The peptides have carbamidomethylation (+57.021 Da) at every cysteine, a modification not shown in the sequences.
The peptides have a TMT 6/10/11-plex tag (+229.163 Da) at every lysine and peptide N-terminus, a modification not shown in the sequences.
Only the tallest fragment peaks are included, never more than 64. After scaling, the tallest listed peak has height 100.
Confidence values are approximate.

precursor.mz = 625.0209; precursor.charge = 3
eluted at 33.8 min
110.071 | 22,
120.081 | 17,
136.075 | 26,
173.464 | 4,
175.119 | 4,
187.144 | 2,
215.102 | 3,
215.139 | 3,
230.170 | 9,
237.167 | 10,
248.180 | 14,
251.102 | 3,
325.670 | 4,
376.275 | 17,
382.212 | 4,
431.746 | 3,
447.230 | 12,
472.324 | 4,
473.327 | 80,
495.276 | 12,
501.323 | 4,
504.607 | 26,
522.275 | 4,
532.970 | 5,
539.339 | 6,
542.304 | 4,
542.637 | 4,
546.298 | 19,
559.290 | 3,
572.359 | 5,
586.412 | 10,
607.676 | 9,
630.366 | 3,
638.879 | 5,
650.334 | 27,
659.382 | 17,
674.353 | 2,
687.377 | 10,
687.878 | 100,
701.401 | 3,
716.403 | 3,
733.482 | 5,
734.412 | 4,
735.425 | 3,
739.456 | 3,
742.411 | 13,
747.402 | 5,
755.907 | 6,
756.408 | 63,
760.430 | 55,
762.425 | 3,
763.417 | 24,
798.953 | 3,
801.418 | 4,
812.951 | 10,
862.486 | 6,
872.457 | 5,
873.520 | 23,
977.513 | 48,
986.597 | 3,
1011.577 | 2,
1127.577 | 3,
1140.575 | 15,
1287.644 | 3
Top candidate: EYQIVDYFLPK (high)
Mass error: -1.6 ppm; Share of listed intensity explained: 37%; Protein: Small ribosomal subunit protein uS5 (CTHT_0047910, G0SAV4); Organism: Chaetomium thermophilum; Neutral mass: 1872.041 Da; Order not shown by the fragments: E1-Y2
Matched peaks:
110.071 | 22 <?>,
120.081 | 17 <F immonium>,
136.075 | 26 <Y immonium>,
173.464 | 4 <?>,
175.119 | 4 <?>,
187.144 | 2 <?>,
215.102 | 3 <?>,
215.139 | 3 <?>,
230.170 | 9 <cleaved tag>,
237.167 | 10 <y2²⁺>,
248.180 | 14 <?>,
251.102 | 3 <?>,
325.670 | 4 <?>,
376.275 | 17 <y1>,
382.212 | 4 <?>,
431.746 | 3 <?>,
447.230 | 12 <?>,
472.324 | 4 <?>,
473.327 | 80 <y2>,
495.276 | 12 <?>,
501.323 | 4 <?>,
504.607 | 26 <?>,
522.275 | 4 <b2>,
532.970 | 5 <?>,
539.339 | 6 <?>,
542.304 | 4 <?>,
542.637 | 4 <?>,
546.298 | 19 <?>,
559.290 | 3 <?>,
572.359 | 5 <?>,
586.412 | 10 <y3>,
607.676 | 9 <?>,
630.366 | 3 <?>,
638.879 | 5 <?>,
650.334 | 27 <b3>,
659.382 | 17 <?>,
674.353 | 2 <?>,
687.377 | 10 <?>,
687.878 | 100 <?>,
701.401 | 3 <?>,
716.403 | 3 <?>,
733.482 | 5 <y4>,
734.412 | 4 <?>,
735.425 | 3 <a4>,
739.456 | 3 <?>,
742.411 | 13 <?>,
747.402 | 5 <?>,
755.907 | 6 <?>,
756.408 | 63 <?>,
760.430 | 55 <?>,
762.425 | 3 <?>,
763.417 | 24 <b4>,
798.953 | 3 <?>,
801.418 | 4 <?>,
812.951 | 10 <?>,
862.486 | 6 <b5>,
872.457 | 5 <?>,
873.520 | 23 <?>,
977.513 | 48 <b6>,
986.597 | 3 <?>,
1011.577 | 2 <y6>,
1127.577 | 3 <?>,
1140.575 | 15 <b7>,
1287.644 | 3 <b8>

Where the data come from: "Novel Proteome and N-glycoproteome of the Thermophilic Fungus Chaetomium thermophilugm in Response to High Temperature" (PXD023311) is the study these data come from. The sample analysed here came from Thermochaetoides thermophila. Recorded for this sample: strain: CGMCC 3.17990; material: mycelium; medium: CCM medium; time: 3 days growth; temperature: 30, 50 and 55 °C mixed in one TMT set; fraction: 8. Digestion of the proteins employed trypsin. Mass spectrometer: Q Exactive Plus. Fragmentation method: HCD.